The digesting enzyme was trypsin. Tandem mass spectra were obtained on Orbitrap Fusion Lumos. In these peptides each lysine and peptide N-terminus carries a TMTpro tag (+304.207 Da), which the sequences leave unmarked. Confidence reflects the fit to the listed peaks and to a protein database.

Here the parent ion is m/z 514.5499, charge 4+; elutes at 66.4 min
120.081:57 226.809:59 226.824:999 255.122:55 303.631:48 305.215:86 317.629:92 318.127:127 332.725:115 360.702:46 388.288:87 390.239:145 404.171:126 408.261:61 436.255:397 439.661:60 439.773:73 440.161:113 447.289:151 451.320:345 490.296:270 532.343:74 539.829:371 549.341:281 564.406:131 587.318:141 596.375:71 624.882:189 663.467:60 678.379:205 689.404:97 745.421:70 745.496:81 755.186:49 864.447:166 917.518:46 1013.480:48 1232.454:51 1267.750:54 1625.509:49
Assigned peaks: 332.725 [y3++ +GKR]; 390.239 [y4++ +N[+0.9840]]; 439.773 [y5++ +V]; 490.296 [y6++ +T]; 539.829 [y7++ +V]; 596.375 [y8++ +L]; 624.882 [y9++ +G]; 689.404 [y10++ +E]; 436.255 [b1 +M]; 549.341 [b2 +I]; 678.379 [b3 +E]; 864.447 [b5 +EG]; 745.421 [y11-NH3++]; 408.261 [a1]; 305.215 [tag ion]
Peptide: MIEEGLVTVN[+0.9840]GKR
Estimated confidence: 98%
Modified residues: deamidation on N10; Chemical formula: C77[13C]14H157N19[15N]4O27S; Monoisotopic mass: 2054.1691 Da; Mass error: +0.7 ppm; Explained intensity: 45%; Measured neutral mass: 2054.170 Da